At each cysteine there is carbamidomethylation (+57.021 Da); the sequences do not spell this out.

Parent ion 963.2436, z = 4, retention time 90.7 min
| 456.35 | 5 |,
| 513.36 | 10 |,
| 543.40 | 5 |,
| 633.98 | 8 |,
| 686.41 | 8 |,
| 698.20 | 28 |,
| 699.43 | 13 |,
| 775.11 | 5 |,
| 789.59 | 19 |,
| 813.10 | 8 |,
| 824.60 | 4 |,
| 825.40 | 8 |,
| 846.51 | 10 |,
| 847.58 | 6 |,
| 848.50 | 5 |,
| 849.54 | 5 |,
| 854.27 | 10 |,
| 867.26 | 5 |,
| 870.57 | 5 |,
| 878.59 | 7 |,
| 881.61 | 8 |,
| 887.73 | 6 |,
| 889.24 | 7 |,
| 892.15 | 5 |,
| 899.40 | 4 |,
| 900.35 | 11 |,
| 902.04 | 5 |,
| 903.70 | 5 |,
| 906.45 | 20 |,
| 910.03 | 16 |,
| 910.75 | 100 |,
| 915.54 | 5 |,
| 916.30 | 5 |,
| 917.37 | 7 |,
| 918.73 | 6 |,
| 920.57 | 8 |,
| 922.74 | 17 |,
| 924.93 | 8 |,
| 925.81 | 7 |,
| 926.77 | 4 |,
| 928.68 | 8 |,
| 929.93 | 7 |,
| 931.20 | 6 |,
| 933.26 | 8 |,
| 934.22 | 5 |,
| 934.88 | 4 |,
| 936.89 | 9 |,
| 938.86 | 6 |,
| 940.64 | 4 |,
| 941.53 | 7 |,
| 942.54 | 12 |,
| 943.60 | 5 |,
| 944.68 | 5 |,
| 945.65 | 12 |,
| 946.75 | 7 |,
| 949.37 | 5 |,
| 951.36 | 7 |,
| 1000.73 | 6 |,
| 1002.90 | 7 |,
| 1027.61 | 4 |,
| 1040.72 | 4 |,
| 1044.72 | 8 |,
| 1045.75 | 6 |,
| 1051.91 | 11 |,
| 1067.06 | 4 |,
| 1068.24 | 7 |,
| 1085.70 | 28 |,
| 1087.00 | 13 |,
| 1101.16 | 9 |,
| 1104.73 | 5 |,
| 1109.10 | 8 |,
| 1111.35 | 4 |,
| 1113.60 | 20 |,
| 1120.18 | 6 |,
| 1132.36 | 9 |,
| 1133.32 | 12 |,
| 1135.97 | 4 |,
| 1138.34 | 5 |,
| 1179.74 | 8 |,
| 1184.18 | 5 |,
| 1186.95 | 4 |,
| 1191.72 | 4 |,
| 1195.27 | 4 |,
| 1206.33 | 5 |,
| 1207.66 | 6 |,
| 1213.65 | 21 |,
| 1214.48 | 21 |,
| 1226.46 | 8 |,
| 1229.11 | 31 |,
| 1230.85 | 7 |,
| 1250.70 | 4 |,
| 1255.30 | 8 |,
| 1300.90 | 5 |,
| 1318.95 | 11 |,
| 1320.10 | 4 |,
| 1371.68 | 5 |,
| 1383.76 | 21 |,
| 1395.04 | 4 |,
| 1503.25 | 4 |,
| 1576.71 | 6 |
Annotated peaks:
456.35: y4
513.36: y5
543.40: b5
698.20: b14^2
699.43: y6
846.51: y7
847.58: y7+i
942.54: y18^2
1040.72: b21^2
1085.70: y10
1229.11: y24^2
1318.95: b27^2
Best hit: TATRLPGCVPAAAQPGSYPALSAQAAQEPAAFWGPLAR, probable, 90%
Modifications: only the fixed ones
Chemical formula: C172H265N49O50S
Precursor mass error: +0.8 ppm
Share of listed intensity explained: 18%
Backbone bonds with an ion: 10 of 37
Taxon: Mus musculus
Cleavage: one end was not made by the enzyme
Residues whose order the peaks leave open: T1-L5, P6-Q14, P15-A20, S22-Q27, P29-A31, P35-R38

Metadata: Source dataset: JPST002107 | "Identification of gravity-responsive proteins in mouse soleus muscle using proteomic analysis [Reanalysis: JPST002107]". Taxonomy: Mus musculus. Recorded for this sample: strain: C57BL/6J; material: soleus muscle; treatment: hypergravity. Proteolytic enzyme: trypsin. Spectra were acquired on LTQ Orbitrap Elite. Fragment tolerance: 0.5 m/z.